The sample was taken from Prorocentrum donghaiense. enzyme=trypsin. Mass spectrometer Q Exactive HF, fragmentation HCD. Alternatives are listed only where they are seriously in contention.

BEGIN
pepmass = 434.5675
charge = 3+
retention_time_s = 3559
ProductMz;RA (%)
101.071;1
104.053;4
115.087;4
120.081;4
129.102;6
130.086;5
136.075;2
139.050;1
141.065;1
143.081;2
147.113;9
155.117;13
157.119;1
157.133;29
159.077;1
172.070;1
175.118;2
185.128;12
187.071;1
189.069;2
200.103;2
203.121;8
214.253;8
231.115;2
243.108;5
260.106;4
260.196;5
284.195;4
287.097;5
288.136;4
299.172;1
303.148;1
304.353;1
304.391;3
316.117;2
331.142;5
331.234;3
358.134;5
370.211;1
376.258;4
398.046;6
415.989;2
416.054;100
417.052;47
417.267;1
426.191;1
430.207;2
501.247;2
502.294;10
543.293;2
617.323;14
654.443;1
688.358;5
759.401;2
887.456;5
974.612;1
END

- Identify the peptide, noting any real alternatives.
  AIVMGAAADGNALK [very strong]

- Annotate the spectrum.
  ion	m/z
Imm-M	104.053
y1-18	129.102
y1-17	130.086
y1	147.113
a2	157.133
b2	185.128
internal GAA	200.103
internal GNA	243.108
internal MGA	260.106
y2	260.196
b3	284.195
internal DGN	287.097
internal VMG	288.136
internal NAL	299.172
internal MGAA	331.142
y3	331.234
internal ADGN	358.134
y5	502.294
b6	543.293
y6	617.323
y7	688.358
y8	759.401
y10	887.456

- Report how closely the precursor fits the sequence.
  The calculated value is m/z 434.5676, and the resulting error is -0.2 ppm.